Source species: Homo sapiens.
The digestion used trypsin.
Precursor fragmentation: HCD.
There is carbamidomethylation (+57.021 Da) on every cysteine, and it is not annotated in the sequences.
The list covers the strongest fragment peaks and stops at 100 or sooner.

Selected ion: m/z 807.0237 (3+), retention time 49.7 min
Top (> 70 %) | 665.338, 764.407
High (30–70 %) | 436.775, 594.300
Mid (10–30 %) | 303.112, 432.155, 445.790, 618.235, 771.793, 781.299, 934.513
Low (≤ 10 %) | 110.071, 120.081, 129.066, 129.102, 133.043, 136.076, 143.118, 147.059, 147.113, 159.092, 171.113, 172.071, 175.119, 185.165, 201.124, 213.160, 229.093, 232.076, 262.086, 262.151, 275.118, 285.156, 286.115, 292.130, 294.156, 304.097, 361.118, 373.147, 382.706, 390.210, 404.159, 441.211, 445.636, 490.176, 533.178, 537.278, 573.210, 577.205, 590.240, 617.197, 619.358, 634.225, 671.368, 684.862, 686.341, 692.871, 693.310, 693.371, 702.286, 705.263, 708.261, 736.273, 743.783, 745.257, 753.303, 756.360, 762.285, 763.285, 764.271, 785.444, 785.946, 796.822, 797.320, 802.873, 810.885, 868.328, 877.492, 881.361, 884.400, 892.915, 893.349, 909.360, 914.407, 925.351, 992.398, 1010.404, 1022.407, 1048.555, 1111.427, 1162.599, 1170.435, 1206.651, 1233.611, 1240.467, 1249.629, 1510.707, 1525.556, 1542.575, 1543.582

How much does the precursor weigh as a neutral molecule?
The expression (m/z − 1.00728) × 3 evaluates to 2418.049 Da.

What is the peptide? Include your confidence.
[+43.0058]-AGMEWYQTCSNNGLVAGFQSR [high]

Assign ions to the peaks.
175.12 is y1 | 262.15 is y2 | 390.21 is y3 | 537.28 is y4 | 594.30 is y5 | 665.34 is y6 | 764.41 is y7 | 382.71 is y7++ | 877.49 is y8 | 934.51 is y9 | 1048.56 is y10 | 1162.60 is y11 | 1249.63 is y12 | 1510.71 is y14 | 172.07 is b2 | 303.11 is b3 | 432.16 is b4 | 618.24 is b5 | 781.30 is b6 | 909.36 is b7 | 1010.40 is b8 | 1170.44 is b9 | 1542.58 is b13 | 810.89 is y15-H2O++ | 763.29 is b6-H2O | 992.40 is b8-H2O | 1525.56 is b13-NH3 | 275.12 is a3 | 404.16 is a4 | 590.24 is a5 | 753.30 is a6 | 881.36 is a7 | 129.07 is internal-AG | 143.12 is internal-GL-CO | 171.11 is internal-GL | 185.17 is internal-LV-CO | 213.16 is internal-LV | 229.09 is internal-NN | 262.09 is internal-TC | 285.16 is internal-NGL | 286.12 is internal-NNG | 292.13 is internal-YQ | 373.15 is internal-SNNG | 120.08 is imm. F | 133.04 is imm. C(cam) | 136.08 is imm. Y | 159.09 is imm. W | 1543.58 is b13 iso1

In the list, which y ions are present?
y1, y2, y3, y4, y5, y6, y7, y8, y9, y10, y11, y12 and y14.

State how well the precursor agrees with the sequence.
Calculated m/z 807.0233 implies an error of +0.5 ppm.

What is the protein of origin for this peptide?
Dermatopontin (DPT, Q07507), residues 98 to 118.